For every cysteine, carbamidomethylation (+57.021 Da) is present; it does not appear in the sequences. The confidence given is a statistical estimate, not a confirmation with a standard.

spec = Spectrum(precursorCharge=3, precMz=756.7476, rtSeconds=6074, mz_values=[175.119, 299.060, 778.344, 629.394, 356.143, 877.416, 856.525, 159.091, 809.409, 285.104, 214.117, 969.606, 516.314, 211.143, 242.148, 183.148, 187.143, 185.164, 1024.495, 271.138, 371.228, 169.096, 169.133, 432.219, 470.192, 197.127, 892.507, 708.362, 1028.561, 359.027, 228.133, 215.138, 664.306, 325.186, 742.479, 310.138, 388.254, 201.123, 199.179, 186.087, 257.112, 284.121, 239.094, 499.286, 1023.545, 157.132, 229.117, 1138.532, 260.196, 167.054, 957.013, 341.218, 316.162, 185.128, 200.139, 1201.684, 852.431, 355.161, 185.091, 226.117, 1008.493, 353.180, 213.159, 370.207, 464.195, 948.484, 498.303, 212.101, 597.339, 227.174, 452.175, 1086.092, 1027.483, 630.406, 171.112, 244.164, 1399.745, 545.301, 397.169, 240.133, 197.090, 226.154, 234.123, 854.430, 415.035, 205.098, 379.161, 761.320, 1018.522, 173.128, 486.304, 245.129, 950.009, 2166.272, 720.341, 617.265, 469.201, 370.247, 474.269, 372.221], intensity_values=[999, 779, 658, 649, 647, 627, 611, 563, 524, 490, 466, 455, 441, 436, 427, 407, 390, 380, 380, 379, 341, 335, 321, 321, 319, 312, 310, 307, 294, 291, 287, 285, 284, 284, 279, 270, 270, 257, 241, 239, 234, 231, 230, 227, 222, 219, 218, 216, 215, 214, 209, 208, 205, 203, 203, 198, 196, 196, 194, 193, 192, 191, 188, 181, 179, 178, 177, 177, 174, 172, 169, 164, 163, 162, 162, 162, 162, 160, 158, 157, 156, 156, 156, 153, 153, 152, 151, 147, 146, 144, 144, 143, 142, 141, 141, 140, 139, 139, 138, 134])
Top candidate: VNGVDIRDPTTMLNLLQQLK
Conf.: 0.99
Lower-ranked matches: none found
Elemental formula: C98H170N28O31S
Calculated mass: 2267.2308 Da
Precursor error: -4.3 ppm
Observed mass: 2267.221 Da
Fragment annotation: 197.090 b2-NH3, 214.117 b2, 260.196 y2, 271.138 b3, 341.218 internal-LNL, 353.180 b4-NH3, 370.207 b4, 371.228 y3-NH3, 388.254 y3, 498.303 y4-H2O, 499.286 y4-NH3, 516.314 y4, 629.394 y5, 742.479 y6, 852.431 b8-NH3, 856.525 y7, 892.507 y15²⁺, 948.484 b9-H2O, 950.009 y16²⁺, 969.606 y8, 1201.684 y10

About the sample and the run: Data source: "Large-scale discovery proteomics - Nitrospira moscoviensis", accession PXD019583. The sample was sourced from Nitrospira moscoviensis. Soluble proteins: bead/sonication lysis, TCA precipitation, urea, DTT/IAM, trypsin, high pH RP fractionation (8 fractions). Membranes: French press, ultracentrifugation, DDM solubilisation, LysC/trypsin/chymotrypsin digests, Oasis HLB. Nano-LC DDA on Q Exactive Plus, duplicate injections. Conditions of this sample: run type: fraction series; strain: M-1; genome: NZ_CP011801.1; material: cells; medium: NOB mineral salts medium with nitrite; setting: membrane bioreactor, steady state; extract: soluble protein fraction, high pH reversed-phase fractionated; fraction: high pH fraction 8. Protein cleavage by trypsin.